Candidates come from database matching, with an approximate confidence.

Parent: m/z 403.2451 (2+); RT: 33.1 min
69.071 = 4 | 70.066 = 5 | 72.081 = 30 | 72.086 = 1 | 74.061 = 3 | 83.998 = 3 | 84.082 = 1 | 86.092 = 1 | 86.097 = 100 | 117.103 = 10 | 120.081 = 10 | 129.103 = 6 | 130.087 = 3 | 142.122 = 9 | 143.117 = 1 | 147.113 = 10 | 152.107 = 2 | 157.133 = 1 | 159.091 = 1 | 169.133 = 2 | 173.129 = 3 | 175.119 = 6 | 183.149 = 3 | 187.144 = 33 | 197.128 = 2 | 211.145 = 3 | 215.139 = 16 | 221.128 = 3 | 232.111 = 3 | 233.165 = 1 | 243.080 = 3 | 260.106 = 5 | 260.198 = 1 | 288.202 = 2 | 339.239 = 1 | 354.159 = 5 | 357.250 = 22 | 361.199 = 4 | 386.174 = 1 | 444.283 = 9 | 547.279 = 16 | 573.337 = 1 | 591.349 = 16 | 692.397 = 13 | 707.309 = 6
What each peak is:
| m/z | ion |
|---|---|
| 147.113 | y1 +K |
| 260.198 | y2 +L |
| 357.250 | y3 +P |
| 444.283 | y4 +S |
| 591.349 | y5 +F |
| 692.397 | y6 +T |
| 215.139 | b2 +IT |
| 129.103 | y1-H2O |
| 130.087 | y1-NH3 |
| 339.239 | y3-H2O |
| 573.337 | y5-H2O |
| 197.128 | b2-H2O |
| 187.144 | a2 |
| 183.149 | internal PL-CO |
| 211.145 | internal PL |
| 70.066 | immonium P |
| 74.061 | immonium T |
| 84.082 | immonium K-NH3 |
| 86.097 | immonium L/I |
| 120.081 | immonium F |
Interpretation: ITFSPLK - confident, 99%
Modifications: none; Formula: C39H64N8O10; Error: +1.4 ppm; Protein's organism: Psylliodes chrysocephalus; Measured neutral mass: 804.476 Da; Residues whose order the peaks leave open: none

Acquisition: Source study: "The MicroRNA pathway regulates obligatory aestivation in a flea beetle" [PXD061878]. Species sampled: Psylliodes chrysocephalus. Recorded for this sample: material: whole body, adult females (pool of 4). Digestion: trypsin. Fragmentation: HCD; instrument: Q Exactive.